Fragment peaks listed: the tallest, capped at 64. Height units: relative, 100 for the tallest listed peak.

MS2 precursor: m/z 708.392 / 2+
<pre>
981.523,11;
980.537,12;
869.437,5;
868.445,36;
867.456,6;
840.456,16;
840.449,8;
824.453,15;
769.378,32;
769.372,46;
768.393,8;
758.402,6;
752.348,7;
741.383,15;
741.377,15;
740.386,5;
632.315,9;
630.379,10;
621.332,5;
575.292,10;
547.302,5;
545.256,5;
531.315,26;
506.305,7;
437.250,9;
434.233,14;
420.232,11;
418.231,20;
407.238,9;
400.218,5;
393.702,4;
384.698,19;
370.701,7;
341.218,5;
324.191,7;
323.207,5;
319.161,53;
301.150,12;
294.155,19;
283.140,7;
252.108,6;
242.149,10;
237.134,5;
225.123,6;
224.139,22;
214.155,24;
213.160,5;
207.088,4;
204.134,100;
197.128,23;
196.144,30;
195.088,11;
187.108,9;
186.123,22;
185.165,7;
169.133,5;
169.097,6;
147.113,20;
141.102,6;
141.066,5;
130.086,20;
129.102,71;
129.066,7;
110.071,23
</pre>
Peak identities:
110.071 → imm. H
129.102 → y(1)-H2O
130.086 → y(1)-NH3
147.113 → y(1)
185.165 → int LV-CO
186.123 → y(2)-H2O
187.108 → y(2)-NH3
195.088 → int HG
204.134 → y(2)
213.160 → int LV
214.155 → a(2)
224.139 → b(2)-H2O
225.123 → b(2)-NH3
237.134 → int HV
242.149 → b(2)
252.108 → int NH
294.155 → int GHV
301.150 → y(3)-H2O
319.161 → y(3)
323.207 → b(3)-H2O
324.191 → b(3)-NH3
341.218 → b(3)
384.698 → b(7)-H2O++
393.702 → b(7)++
400.218 → y(4)-H2O
407.238 → int GHVL
418.231 → y(4)
434.233 → b(8)-H2O++
437.250 → b(4)-H2O
531.315 → y(5)
575.292 → b(5)-NH3
630.379 → y(6)
632.315 → b(6)-NH3
768.393 → b(7)-H2O
769.372 → b(7)-NH3
824.453 → y(8)
867.456 → b(8)-H2O
868.445 → b(8)-NH3
980.537 → b(9)-H2O
981.523 → b(9)-NH3
Proposed peptides:
#1 QLVNHGHVLVDGK: 0.99
Formula: C62H102N20O18
Bond coverage: 9 of 12
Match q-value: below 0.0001
Protein: Small ribosomal subunit protein uS4 (rpsD, A0A0B6A8F5)
Position in protein: 112-124
Organism: Priestia megaterium
Residues the ladder does not order: Q1-L2, N4-H5, G6-H7

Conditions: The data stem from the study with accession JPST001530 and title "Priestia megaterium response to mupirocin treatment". The sample comes from Priestia megaterium NBRC 15308 = ATCC 14581. The study examines the expression of two isoleucyl-tRNA synthetase genes (ileS1, constitutive; ileS2, stress-induced and conferring mupirocin resistance) in Priestia megaterium. Cells were grown under control conditions and with mupirocin, and their proteomes were analysed. The sample: strain: NBRC 15308 (ATCC 14581). The protease used was trypsin. The spectra were recorded on Q Exactive.